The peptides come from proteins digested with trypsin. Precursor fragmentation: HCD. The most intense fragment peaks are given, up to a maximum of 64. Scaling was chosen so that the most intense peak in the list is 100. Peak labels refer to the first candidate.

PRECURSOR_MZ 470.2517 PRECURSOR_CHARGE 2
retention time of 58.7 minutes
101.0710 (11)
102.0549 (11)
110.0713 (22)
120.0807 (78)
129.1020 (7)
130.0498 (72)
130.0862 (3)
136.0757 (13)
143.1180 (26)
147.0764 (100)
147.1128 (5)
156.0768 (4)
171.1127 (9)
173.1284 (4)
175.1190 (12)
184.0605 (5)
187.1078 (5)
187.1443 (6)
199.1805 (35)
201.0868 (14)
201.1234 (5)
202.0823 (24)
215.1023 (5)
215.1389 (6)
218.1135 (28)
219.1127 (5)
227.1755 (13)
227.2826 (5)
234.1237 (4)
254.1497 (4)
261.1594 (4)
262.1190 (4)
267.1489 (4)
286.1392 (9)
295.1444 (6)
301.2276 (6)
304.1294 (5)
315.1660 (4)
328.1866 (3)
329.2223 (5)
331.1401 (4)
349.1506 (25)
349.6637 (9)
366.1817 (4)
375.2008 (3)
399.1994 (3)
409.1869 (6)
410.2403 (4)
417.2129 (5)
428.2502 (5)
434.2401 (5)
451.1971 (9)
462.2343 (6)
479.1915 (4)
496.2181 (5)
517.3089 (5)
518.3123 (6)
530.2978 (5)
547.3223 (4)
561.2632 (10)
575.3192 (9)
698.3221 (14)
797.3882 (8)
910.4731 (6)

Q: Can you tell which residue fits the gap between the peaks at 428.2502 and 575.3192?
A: It works out to 147.0690, which fits phenylalanine (F) (residue mass 147.0684).

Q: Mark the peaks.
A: 147.0764 -> y1 +Q, 218.1135 -> y2 +A, 227.1755 -> b2 +LL, 428.2502 -> b4 +SN, 575.3192 -> b5 +F, 130.0498 -> y1-NH3, 201.0868 -> y2-NH3, 410.2403 -> b4-H2O, 199.1805 -> a2, 547.3223 -> a5, 173.1284 -> internal-LS-CO, 201.1234 -> internal-LS, 202.0823 -> internal-SN, 219.1127 -> internal-FA, 234.1237 -> internal-NF-CO, 262.1190 -> internal-NF, 267.1489 -> internal-FF-CO, 295.1444 -> internal-FF, 315.1660 -> internal-LSN, 331.1401 -> internal-SNF-H2O, 349.1506 -> internal-SNF, 366.1817 -> internal-FFA, 409.1869 -> internal-NFF, 462.2343 -> internal-LSNF, 496.2181 -> internal-SNFF, 101.0710 -> imm. Q, 120.0807 -> imm. F

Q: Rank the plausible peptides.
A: LLSNFFAQ
Confidence: 0.98